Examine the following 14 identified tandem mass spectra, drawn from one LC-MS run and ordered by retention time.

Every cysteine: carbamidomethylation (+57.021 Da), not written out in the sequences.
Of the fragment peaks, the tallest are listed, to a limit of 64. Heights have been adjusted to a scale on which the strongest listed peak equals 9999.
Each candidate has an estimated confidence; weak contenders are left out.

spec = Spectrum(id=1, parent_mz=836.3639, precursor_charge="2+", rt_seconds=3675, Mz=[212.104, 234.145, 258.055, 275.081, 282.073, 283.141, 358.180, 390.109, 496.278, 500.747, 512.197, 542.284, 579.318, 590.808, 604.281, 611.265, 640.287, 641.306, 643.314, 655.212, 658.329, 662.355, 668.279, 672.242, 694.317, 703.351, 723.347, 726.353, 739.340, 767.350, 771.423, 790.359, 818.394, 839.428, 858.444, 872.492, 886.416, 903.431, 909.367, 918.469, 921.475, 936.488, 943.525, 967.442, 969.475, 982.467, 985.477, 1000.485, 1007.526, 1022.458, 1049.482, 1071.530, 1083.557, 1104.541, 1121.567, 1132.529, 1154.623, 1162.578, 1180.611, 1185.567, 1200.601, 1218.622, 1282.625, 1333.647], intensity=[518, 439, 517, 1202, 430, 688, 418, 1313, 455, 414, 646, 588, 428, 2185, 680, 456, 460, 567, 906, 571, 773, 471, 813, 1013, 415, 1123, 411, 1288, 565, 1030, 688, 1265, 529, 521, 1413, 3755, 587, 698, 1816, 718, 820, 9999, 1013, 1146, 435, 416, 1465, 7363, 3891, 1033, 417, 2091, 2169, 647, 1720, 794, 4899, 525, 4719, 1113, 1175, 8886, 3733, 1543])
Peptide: NCDPNAPLM[Oxidation]M[Oxidation]YVSK
Conf.: confident, 99%
PTMs: oxidation on M9 and oxidation on M10 | Chemical formula: C69H110N18O24S3 | Precursor error: +1.8 ppm | Matched intensity: 56% | Organism: Toxoplasma gondii | Neutral mass: 1670.713 Da
Ion assignments: 936.488 is y8-CH4SO | 1218.622 is y11-CH4SO | 1000.485 is y8 | 1007.526 is y9-CH4SO | 1282.625 is y11 | 1071.530 is y9 | 1121.567 is y10-CH4SO | 1333.647 is y12-CH4SO | 390.109 is b3 | 726.353 is y6-CH4SO | 275.081 is b2 | 1185.567 is y10 | 767.350 is int. PLM[Oxidation]M[Oxidation]YV | 672.242 is b6 | 643.314 is y5 | 668.279 is int. PLM[Oxidation]M[Oxidation]Y | 903.431 is y7 | 283.141 is int. PNA | 886.416 is y7-NH3 | 655.212 is b6-NH3 | 258.055 is b2-NH3 | 496.278 is y4 | 234.145 is y2 | 579.318 is y5-CH4SO | 358.180 is int. PLM[Oxidation] | 982.467 is y8-H2O | 500.747 is y8++
Likely co-fragmented peptide: GNVAPPSDDVTTATPPQSIGNSAGPR, 3+, precursor 836.08. Ions: 658.329 is y7 | 858.444 is y9 | 1083.557 is y11 | 1180.611 is y12

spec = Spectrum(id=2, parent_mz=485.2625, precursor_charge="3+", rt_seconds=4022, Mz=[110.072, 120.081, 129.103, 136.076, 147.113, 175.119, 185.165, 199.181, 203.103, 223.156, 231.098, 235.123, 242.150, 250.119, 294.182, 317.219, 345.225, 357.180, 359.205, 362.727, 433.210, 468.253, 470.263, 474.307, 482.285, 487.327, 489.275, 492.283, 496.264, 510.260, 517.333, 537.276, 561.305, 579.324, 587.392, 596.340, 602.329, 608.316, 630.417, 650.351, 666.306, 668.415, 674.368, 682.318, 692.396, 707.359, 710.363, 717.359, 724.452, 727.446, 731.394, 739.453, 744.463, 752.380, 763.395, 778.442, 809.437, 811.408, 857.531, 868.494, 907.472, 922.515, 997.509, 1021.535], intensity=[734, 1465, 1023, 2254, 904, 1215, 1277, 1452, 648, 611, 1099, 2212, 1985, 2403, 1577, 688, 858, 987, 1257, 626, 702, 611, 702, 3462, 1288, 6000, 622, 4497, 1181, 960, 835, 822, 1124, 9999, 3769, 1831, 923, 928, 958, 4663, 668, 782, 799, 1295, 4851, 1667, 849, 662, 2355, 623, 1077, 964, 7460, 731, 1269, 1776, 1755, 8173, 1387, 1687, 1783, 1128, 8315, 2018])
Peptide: VYAVNEKDQLFK
Conf.: fairly confident, 90%
PTMs: none | Chemical formula: C67H104N16O20 | Precursor error: +3.0 ppm | Matched intensity: 14% | Neutral mass: 1452.766 Da
Ion assignments: 650.351 is y5 | 136.076 is immonium Y | 1021.535 is y8 | 907.472 is y7 | 778.442 is y6 | 294.182 is y2 | 120.081 is immonium F | 129.103 is y1-H2O | 147.113 is y1

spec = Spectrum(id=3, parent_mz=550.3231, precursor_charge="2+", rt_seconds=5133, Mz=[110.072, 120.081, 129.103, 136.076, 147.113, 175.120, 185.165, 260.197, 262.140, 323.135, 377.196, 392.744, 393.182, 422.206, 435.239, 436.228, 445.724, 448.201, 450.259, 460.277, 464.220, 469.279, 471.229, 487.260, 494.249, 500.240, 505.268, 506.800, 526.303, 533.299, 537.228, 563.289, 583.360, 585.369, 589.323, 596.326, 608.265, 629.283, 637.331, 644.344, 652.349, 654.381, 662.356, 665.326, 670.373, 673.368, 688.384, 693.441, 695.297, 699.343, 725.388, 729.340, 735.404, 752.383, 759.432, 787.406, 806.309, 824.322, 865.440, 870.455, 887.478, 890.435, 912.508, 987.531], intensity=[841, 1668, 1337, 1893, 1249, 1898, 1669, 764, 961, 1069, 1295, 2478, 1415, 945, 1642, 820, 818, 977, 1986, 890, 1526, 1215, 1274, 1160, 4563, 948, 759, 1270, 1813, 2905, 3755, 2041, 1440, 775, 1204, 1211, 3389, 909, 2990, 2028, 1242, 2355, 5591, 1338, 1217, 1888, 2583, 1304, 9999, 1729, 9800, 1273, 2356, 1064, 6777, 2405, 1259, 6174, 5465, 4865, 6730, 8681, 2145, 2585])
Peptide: LVQAVEEALK
Conf.: confident, 99%
PTMs: none | Chemical formula: C49H86N12O16 | Precursor error: +2.9 ppm | Matched intensity: 21% | Neutral mass: 1098.632 Da
Ion assignments: 759.432 is y7 | 887.478 is y8 | 870.455 is y8-NH3 | 688.384 is y6 | 185.165 is a2 | 435.239 is y8-H2O++ | 129.103 is y1-H2O | 147.113 is y1 | 670.373 is y6-H2O | 589.323 is y5 | 752.383 is b7-NH3 | 460.277 is y4 | 260.197 is y2

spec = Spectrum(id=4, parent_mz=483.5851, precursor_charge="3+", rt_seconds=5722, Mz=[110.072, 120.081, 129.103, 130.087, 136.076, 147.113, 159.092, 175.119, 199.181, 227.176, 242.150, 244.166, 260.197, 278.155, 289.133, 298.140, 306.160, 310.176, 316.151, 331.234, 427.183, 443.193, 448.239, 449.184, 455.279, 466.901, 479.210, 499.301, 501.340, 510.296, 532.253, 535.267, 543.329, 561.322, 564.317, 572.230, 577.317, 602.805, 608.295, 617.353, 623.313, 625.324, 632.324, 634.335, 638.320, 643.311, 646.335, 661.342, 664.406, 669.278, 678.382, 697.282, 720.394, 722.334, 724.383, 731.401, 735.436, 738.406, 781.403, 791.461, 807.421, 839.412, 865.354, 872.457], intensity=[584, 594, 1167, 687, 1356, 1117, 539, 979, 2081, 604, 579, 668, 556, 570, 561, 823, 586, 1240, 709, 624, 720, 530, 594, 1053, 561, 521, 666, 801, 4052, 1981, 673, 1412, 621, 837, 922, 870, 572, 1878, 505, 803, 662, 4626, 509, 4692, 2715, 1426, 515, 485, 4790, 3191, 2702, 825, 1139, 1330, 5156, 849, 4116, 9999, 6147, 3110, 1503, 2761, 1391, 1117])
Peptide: NAQEEAAAYGLALK
Conf.: confident, 99%
PTMs: none | Chemical formula: C63H101N17O22 | Precursor error: +1.9 ppm | Matched intensity: 21% | Neutral mass: 1447.733 Da
Ion assignments: 664.406 is y6 | 735.436 is y7 | 501.340 is y5 | 136.076 is immonium Y | 129.103 is y1-H2O | 147.113 is y1 | 572.230 is b5 | 697.282 is b7-NH3 | 130.087 is y1-NH3 | 331.234 is y3 | 260.197 is y2 | 443.193 is b4 | 632.324 is y12++

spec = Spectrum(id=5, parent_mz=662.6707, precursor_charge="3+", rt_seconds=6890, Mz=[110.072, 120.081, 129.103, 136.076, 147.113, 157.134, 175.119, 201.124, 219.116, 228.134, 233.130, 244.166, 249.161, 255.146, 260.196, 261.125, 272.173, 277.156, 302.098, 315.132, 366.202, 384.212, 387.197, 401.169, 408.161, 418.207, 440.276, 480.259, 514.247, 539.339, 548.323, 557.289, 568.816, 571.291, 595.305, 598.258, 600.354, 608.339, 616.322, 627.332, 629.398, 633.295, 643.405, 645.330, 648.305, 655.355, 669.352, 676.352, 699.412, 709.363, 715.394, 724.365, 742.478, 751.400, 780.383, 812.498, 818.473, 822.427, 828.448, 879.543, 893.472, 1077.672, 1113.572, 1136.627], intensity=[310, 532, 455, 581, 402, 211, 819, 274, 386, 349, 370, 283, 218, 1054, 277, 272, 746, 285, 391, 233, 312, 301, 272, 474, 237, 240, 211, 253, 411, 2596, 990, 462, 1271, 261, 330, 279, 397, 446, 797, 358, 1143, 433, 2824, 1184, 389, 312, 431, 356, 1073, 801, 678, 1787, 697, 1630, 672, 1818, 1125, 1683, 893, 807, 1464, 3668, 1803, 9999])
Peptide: INPYM[Oxidation]SQPCHIEVILR
Conf.: fairly confident, 90%
PTMs: oxidation on M5 | Chemical formula: C87H140N24O25S2 | Precursor error: +2.0 ppm | Matched intensity: 29% | Organism: Toxoplasma gondii | Neutral mass: 1984.990 Da
Ion assignments: 1136.627 is y9 | 568.816 is y9++ | 629.398 is y5 | 175.119 is y1 | 879.543 is y7 | 742.478 is y6 | 136.076 is immonium Y | 228.134 is b2 | 110.072 is immonium H | 571.291 is b5-CH4SO | 408.161 is int. PYM[Oxidation] | 440.276 is y7++

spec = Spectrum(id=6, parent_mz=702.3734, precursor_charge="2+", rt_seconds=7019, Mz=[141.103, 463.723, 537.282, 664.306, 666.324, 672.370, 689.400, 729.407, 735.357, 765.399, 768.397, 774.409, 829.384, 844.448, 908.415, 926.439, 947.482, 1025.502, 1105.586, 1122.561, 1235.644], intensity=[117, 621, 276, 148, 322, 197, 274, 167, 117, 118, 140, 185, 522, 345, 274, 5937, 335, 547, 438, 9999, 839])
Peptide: APIPVPYEQFSR
Conf.: confident, 99%
PTMs: none | Chemical formula: C66H98N16O18 | Precursor error: +5.5 ppm | Matched intensity: 88% | Organism: Toxoplasma gondii | Neutral mass: 1402.732 Da
Ion assignments: 1122.561 is y9 | 926.439 is y7 | 1235.644 is y10 | 463.723 is y7++ | 1025.502 is y8 | 829.384 is y6 | 666.324 is y5 | 537.282 is y4 | 141.103 is a2

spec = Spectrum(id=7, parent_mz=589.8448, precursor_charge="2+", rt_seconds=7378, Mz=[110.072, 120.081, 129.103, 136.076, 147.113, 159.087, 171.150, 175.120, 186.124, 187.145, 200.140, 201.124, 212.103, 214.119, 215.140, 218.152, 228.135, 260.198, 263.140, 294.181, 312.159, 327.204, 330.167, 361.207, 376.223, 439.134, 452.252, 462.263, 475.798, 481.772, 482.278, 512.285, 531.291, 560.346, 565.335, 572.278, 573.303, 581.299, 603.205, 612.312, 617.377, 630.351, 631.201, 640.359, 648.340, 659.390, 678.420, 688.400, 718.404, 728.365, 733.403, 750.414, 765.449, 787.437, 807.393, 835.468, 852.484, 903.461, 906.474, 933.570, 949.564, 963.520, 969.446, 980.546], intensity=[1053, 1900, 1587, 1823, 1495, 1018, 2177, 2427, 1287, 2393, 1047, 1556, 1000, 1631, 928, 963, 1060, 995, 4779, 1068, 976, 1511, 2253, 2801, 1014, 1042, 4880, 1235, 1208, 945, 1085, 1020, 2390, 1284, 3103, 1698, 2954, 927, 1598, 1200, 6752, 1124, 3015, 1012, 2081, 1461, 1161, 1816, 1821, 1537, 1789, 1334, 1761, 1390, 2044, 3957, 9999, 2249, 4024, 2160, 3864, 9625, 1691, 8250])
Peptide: VVQSSLLSFAK
Conf.: confident, 99%
PTMs: none | Chemical formula: C54H91N13O16 | Precursor error: +3.7 ppm | Matched intensity: 37% | Neutral mass: 1177.675 Da
Ion assignments: 852.484 is y8 | 963.520 is y9-NH3 | 980.546 is y9 | 452.252 is y4 | 565.335 is y5 | 171.150 is a2 | 120.081 is immonium F | 765.449 is y7 | 129.103 is y1-H2O | 201.124 is y2-NH3 | 327.204 is b3 | 147.113 is y1 | 678.420 is y6 | 482.278 is y9-H2O++ M+1 | 200.140 is y2-H2O | 218.152 is y2 | 481.772 is y9-H2O++

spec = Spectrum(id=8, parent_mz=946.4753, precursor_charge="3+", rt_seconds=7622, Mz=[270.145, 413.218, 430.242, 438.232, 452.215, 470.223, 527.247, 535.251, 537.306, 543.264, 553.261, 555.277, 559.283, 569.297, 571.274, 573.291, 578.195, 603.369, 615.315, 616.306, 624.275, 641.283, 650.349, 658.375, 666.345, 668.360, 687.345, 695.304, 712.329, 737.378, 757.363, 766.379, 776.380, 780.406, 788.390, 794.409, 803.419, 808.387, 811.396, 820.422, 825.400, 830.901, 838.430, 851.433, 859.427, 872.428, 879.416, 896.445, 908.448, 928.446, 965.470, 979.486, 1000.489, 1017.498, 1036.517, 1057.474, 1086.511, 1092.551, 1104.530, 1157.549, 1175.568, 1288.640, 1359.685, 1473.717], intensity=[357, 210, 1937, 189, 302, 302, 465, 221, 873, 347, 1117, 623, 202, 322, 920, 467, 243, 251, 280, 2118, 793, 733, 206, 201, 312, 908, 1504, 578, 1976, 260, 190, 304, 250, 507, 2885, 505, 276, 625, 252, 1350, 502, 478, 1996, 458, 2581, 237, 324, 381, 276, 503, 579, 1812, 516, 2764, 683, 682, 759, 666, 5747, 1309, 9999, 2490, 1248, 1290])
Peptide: EATPATPAVPETAQNAIASASATAGEPSAR
Conf.: confident, 99%
PTMs: none | Chemical formula: C118H193N35O46 | Precursor error: +7.1 ppm | Matched intensity: 69% | Organism: Toxoplasma gondii | Neutral mass: 2836.404 Da
Ion assignments: 1175.568 is y13 | 1104.530 is y12 | 788.390 is y8 | 1017.498 is y11 | 859.427 is y9 | 1288.640 is y14 | 616.306 is y6 | 838.430 is b9 | 430.242 is y4 | 687.345 is y7 | 820.422 is b9-H2O | 1157.549 is y13-H2O | 1359.685 is y15 | 553.261 is b6-H2O | 571.274 is b6 | 537.306 is int. PATPAV | 1086.511 is y12-H2O | 1000.489 is y21++ | 928.446 is y10-H2O | 527.247 is int. PETAQ | 270.145 is int. ATP | 452.215 is b5-H2O | 470.223 is b5 | 413.218 is y4-NH3 | 559.283 is y5 | 438.232 is int. PATPA

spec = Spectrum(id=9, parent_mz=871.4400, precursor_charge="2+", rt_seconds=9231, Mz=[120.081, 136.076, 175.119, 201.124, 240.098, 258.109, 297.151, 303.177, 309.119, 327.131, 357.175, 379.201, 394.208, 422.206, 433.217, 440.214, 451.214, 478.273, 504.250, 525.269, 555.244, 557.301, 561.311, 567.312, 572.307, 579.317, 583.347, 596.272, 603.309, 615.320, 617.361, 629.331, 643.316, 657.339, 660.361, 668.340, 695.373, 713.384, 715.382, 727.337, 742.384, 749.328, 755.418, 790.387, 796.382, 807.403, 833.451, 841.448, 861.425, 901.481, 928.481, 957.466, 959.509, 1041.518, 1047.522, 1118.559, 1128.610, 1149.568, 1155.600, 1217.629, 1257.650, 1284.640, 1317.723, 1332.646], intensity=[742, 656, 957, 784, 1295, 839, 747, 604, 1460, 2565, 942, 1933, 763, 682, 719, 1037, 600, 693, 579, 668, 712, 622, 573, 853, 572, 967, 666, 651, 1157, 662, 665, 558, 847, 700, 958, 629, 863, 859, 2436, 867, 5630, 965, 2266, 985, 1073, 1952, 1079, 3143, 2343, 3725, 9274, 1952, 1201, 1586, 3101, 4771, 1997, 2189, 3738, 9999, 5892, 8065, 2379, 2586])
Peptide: EQSLENLSVYTVTMK
Conf.: confident, 99%
PTMs: none | Chemical formula: C75H124N18O27S | Precursor error: +2.9 ppm | Matched intensity: 36% | Neutral mass: 1740.865 Da
Ion assignments: 928.481 is y8 | 1284.640 is y11 | 742.384 is y6 | 1155.600 is y10 | 841.448 is y7 | 327.131 is b3-H2O | 379.201 is y3 | 240.098 is b2-H2O | 796.382 is b7-H2O | 440.214 is b4-H2O | 579.317 is y5 | 357.175 is int. LEN | 258.109 is b2 | 478.273 is y4 | 136.076 is immonium Y | 561.311 is y5-H2O

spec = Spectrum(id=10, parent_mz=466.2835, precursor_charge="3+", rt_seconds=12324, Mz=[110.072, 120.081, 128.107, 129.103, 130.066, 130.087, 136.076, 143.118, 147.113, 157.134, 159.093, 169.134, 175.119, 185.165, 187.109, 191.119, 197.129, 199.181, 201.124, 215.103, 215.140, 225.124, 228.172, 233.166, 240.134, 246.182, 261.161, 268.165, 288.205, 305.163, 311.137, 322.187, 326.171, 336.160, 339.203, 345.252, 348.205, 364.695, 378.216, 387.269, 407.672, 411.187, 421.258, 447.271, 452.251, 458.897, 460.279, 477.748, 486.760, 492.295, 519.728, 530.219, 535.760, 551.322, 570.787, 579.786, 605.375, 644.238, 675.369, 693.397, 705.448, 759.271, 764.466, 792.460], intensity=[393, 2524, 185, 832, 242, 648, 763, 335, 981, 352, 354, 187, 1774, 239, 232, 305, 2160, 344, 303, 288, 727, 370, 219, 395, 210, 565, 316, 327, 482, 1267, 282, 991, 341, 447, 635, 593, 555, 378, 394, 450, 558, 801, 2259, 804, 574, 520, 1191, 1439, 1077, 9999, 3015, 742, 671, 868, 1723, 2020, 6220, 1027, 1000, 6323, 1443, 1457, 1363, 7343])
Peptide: KPQLPEVLAVFR
Conf.: confident, 99%
PTMs: none | Chemical formula: C66H109N17O16 | Precursor error: +3.5 ppm | Matched intensity: 56% | Organism: Toxoplasma gondii | Neutral mass: 1395.829 Da
Ion assignments: 492.295 is y4 | 792.460 is b7 | 693.397 is b6 | 605.375 is y5 | 120.081 is immonium F | 421.258 is y3 | 175.119 is y1 | 764.466 is a7 | 305.163 is y2-NH3 | 460.279 is precursor-H2O+++ | 675.369 is b6-H2O | 322.187 is y2 | 339.203 is int. PQL | 326.171 is int. PEV

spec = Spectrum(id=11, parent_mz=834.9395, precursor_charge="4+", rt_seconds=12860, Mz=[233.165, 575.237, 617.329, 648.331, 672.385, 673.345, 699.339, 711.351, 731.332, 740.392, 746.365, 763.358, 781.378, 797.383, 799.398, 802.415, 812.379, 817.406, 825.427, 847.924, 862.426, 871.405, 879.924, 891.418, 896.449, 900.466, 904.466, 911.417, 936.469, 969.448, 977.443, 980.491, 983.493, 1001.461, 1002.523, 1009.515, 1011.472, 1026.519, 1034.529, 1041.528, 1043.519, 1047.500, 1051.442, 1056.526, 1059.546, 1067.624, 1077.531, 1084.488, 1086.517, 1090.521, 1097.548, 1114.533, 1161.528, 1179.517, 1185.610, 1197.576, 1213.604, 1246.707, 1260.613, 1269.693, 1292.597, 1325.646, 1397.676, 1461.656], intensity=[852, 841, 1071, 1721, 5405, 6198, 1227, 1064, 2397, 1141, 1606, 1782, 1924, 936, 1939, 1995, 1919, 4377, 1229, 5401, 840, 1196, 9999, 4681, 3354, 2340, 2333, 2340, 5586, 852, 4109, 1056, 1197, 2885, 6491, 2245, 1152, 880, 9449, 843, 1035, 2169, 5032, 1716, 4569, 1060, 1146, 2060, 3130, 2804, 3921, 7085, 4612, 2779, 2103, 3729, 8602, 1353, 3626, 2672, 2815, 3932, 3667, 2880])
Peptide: IFAGVNAEKEPIPVLPTVHYNM[Oxidation]GGIPTNWR
Conf.: fairly confident, 90%
PTMs: oxidation on M22 | Chemical formula: C153H234N40O42S | Precursor error: +4.9 ppm | Matched intensity: 46% | Organism: Toxoplasma gondii | Neutral mass: 3335.729 Da
Ion assignments: 879.924 is y15++ | 1034.529 is y18++ | 1002.523 is y27+++ | 673.345 is y5 | 936.469 is y16++ | 847.924 is y15-CH4SO++ | 1161.528 is y10 | 1059.546 is b10 | 1097.548 is y10-CH4SO | 1397.676 is y12-CH4SO | 1260.613 is y11-CH4SO | 1461.656 is y12 | 1269.693 is b12 | 731.332 is y12++ | 900.466 is y8 | 904.466 is y16-CH4SO++ | 1047.500 is y9 | 802.415 is b8 | 825.427 is y7-H2O | 699.339 is y12-CH4SO++ | 983.493 is y26+++ | 871.405 is y15-NH3++ | 233.165 is a2 | 1041.528 is b10-H2O

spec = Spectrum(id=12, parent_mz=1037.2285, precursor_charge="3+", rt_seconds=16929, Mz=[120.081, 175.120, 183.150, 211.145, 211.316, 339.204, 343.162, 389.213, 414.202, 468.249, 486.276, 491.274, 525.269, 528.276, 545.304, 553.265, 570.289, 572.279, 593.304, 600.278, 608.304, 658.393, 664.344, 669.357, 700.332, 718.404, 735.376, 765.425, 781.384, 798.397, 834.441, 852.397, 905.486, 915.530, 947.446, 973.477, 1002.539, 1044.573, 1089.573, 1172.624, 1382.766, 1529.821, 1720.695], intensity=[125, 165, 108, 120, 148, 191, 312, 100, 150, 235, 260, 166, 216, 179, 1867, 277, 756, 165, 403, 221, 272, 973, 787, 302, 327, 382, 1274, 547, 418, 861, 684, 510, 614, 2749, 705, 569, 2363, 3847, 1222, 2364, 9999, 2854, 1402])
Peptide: NDLAGVVEVGGASAQIVFPLQEGTVLPSSVR
Conf.: fairly confident, 90%
PTMs: none | Chemical formula: C137H225N37O45 | Precursor error: +5.8 ppm | Matched intensity: 71% | Neutral mass: 3108.664 Da
Ion assignments: 1382.766 is y13 | 1044.573 is y10 | 1529.821 is y14 | 915.530 is y9 | 1172.624 is y11 | 545.304 is y5 | 658.393 is y6 | 798.397 is b8 | 570.289 is b6 | 765.425 is y14++ | 781.384 is b8-NH3 | 343.162 is b3 | 669.357 is b7 | 553.265 is b6-NH3 | 486.276 is int. FPLQ | 468.249 is int. PLQE | 525.269 is int. PLQEG | 339.204 is int. PLQ | 528.276 is y5-NH3 | 175.120 is y1 | 414.202 is b4 | 120.081 is immonium F | 211.145 is int. PL | 183.150 is int. PL-CO

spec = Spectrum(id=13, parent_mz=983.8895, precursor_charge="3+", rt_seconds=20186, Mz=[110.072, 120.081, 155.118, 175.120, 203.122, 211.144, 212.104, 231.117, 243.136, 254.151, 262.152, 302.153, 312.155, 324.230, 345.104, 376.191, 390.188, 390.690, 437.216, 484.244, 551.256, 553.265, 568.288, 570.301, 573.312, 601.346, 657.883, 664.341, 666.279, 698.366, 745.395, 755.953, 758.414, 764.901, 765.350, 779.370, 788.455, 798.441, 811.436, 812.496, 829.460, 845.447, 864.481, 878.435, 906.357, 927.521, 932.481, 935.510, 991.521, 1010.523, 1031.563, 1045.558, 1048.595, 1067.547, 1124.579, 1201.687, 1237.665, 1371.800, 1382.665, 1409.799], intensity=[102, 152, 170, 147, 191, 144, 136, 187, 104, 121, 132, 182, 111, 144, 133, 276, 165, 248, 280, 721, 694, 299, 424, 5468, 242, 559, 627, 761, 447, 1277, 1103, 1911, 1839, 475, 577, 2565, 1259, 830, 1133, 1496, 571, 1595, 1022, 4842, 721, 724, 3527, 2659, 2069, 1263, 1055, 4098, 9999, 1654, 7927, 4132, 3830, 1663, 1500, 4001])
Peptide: HPFALLGGAALPLLGGGGLLGGQALQPGGPSR
Conf.: fairly confident, 90%
PTMs: none | Chemical formula: C134H217N39O36 | Precursor error: +4.0 ppm | Matched intensity: 45% | Organism: Toxoplasma gondii | Neutral mass: 2948.647 Da
Ion assignments: 1048.595 is b11 | 1124.579 is y12 | 570.301 is y6 | 1237.665 is y13 | 935.510 is b10 | 1371.800 is b14 | 1067.547 is y11 | 698.366 is y7 | 1010.523 is y10 | 811.436 is y8 | 864.481 is b9 | 553.265 is y6-NH3 | 120.081 is immonium F | 175.120 is y1 | 211.144 is int. LP | 324.230 is int. LPL | 212.104 is int. PGG | 262.152 is y2 | 110.072 is immonium H

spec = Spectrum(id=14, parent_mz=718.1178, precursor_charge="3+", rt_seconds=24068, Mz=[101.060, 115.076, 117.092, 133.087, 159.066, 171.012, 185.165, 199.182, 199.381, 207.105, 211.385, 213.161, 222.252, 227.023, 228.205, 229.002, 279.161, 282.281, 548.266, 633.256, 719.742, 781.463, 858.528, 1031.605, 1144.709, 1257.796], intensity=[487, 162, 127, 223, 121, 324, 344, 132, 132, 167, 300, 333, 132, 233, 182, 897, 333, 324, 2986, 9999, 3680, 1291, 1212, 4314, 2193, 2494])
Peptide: IVLLGATVQLIHLLAALHTR
Conf.: fairly confident, 90%
PTMs: none | Chemical formula: C100H174N28O24 | Precursor error: +2.8 ppm | Matched intensity: 33% | Neutral mass: 2151.332 Da
Ion assignments: 1031.605 is y9 | 1257.796 is y11 | 1144.709 is y10 | 781.463 is y7 | 185.165 is a2 | 213.161 is b2

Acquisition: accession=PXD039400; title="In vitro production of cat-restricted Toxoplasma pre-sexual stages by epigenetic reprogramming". The study covers Homo sapiens and Toxoplasma gondii RH. Conditions of this sample: strain: RH AP2XII-1 mAID / AP2XI-2 mAID; material: infected human foreskin fibroblast cells; genotype: AP2XII-1 and AP2XI-2 conditional double knockdown (auxin-inducible degron); treatment: indole-3-acetic acid (AP2 depletion); time: 48 h; medium: DMEM with 10% fetal bovine serum. Digestion was done with trypsin. Mass spectrometer used: Q Exactive HF.